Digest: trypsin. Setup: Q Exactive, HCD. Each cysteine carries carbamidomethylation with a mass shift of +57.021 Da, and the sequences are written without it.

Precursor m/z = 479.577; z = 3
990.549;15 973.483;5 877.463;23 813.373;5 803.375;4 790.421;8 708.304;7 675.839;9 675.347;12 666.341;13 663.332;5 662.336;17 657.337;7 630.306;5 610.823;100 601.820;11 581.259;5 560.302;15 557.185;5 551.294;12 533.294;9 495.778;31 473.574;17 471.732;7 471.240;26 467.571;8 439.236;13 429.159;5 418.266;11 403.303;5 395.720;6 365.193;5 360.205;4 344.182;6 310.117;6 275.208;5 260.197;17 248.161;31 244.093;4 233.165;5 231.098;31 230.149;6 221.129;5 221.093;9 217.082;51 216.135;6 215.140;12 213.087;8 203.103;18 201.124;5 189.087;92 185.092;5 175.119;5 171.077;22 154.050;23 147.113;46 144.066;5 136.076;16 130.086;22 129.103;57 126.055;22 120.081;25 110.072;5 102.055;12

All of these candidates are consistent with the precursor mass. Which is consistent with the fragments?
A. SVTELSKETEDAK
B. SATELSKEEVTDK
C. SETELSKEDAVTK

SETELSKEDAVTK, listed as C. How many b and y ions does each candidate match? 2 for A, 2 for B and 14 for C.

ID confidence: 0.99
Peak assignments: 147.113 y1+ | 248.161 y2+ | 418.266 y4+ | 533.294 y5+ | 662.336 y6+ | 395.720 y7++ | 877.463 y8+ | 439.236 y8++ | 990.549 y9+ | 495.778 y9++ | 560.302 y10++ | 610.823 y11++ | 675.347 y12++ | 217.082 b2+ | 129.103 y1-H2O+ | 130.086 y1-NH3+ | 230.149 y2-H2O+ | 201.124 y4-NH3++ | 551.294 y10-H2O++ | 601.820 y11-H2O++ | 666.341 y12-H2O++ | 429.159 b4-H2O+ | 189.087 a2+ | 473.574 p-H2O+++ | 203.103 int(ET-CO) | 213.087 int(ET-H2O) | 216.135 int(SK) | 231.098 int(ET) | 344.182 int(TEL) | 102.055 E immonium